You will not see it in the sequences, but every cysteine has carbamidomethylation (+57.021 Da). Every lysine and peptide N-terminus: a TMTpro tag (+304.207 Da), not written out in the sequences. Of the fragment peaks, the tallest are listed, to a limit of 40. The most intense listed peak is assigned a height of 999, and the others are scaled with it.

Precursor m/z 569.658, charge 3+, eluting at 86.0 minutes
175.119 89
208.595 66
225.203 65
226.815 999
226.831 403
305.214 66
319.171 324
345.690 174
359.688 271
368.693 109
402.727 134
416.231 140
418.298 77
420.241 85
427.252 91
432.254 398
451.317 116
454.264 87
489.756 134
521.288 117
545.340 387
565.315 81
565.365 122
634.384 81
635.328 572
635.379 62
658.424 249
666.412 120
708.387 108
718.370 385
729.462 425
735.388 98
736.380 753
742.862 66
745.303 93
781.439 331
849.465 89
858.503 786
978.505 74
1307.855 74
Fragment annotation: 175.12 is y1 +R; 319.17 is y3 +GS; 432.25 is y4 +L; 545.34 is y5 +I; 658.42 is y6 +L; 729.46 is y7 +A; 858.50 is y8 +E; 420.24 is b1 +D; 521.29 is b2 +T; 635.33 is b3 +N; 736.38 is b4 +T; 849.47 is b5 +I; 978.51 is b6 +E; 718.37 is b4-H2O; 708.39 is a4; 427.25 is internal IEAL; 305.21 is intact tag
Likeliest peptide: DTNTIEALILGSR, near certain, 99%
Theoretical neutral mass: 1705.9535 Da
Intensity explained: 56%
Taxon: Bdellovibrio bacteriovorus
Residues whose order the peaks leave open: G11-S12

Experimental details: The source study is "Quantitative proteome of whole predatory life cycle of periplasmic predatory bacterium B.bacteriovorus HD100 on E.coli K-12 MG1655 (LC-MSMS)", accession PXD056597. Sample origin: Bdellovibrio bacteriovorus HD100. Sample conditions: strain: HD100 and K-12 MG1655; material: cell pellet; genotype: wild type; medium: Ca/HEPES buffer. Protease for the digest: trypsin. The instrument in this experiment was Orbitrap Fusion Lumos.